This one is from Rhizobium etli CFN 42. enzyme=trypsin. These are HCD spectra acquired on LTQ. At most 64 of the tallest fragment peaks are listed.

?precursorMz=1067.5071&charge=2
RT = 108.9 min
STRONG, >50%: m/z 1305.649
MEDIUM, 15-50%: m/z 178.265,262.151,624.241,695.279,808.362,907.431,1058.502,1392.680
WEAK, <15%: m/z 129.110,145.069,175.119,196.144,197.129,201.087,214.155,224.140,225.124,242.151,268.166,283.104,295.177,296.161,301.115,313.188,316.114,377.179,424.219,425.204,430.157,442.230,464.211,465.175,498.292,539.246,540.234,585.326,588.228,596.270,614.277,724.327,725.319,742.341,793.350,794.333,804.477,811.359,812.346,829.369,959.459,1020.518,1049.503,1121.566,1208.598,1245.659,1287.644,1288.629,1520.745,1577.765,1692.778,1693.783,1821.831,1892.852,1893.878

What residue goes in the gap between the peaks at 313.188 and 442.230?
The gap amounts to 129.042; the matching residue is glutamate (E) at residue mass 129.043.

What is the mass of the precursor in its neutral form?
Neutral mass: 2133.000 Da; formula: (m/z − 1.00728) × 2.

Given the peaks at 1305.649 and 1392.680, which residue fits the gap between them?
It works out to 87.031, which fits serine (S) (residue mass 87.032).

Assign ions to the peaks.
1305.649 y_12 | 1392.680 y_13 | 695.279 y_6 | 808.362 y_7 | 907.431 y_8 | 262.151 y_2 | 1058.502 precursor-18(2+) | 624.241 y_5 | 1020.518 y_9 | 214.155 a_2 | 1577.765 y_15 | 242.151 b_2 | 812.346 b_8-17 | 201.087 int. AE | 1121.566 y_10 | 1208.598 y_11 | 296.161 b_3-17 | 1693.783 y_16 iso1 | 539.246 b_5-18 | 316.114 int. AEN[Deamidated] | 313.188 b_3 | 1692.778 y_16 | 464.211 y_4 | 1520.745 y_14 | 175.119 y_1 | 425.204 b_4-17 | 811.359 b_8-18 | 742.341 b_7 | 301.115 int. N[Deamidated]GQ | 424.219 b_4-18 | 540.234 b_5-17 | 1287.644 y_12-18 | 1821.831 y_17 | 829.369 b_8 | 295.177 b_3-18 | 614.277 b_6 | 724.327 b_7-18 | 498.292 int. PSTLV | 224.140 b_2-18 | 442.230 b_4 | 377.179 y_3 | 1892.852 y_18 | 596.270 b_6-18 | 1288.629 y_12-17 | 225.124 b_2-17 | 430.157 int. EN[Deamidated]GQ

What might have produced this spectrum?
QLAEN[Deamidated]GQSPSTLVIAC[Carbamidomethyl]SDSR
Est. probability: 99%

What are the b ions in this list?
b2, b3, b4, b6, b7 and b8.

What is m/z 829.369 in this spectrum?
The signal at m/z 829.369 corresponds to b_8, namely the first 8 residues (QLAENGQS), charge 1+.

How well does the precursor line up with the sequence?
Calc. m/z 1067.5077, error -0.5 ppm.

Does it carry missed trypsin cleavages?
No missed sites.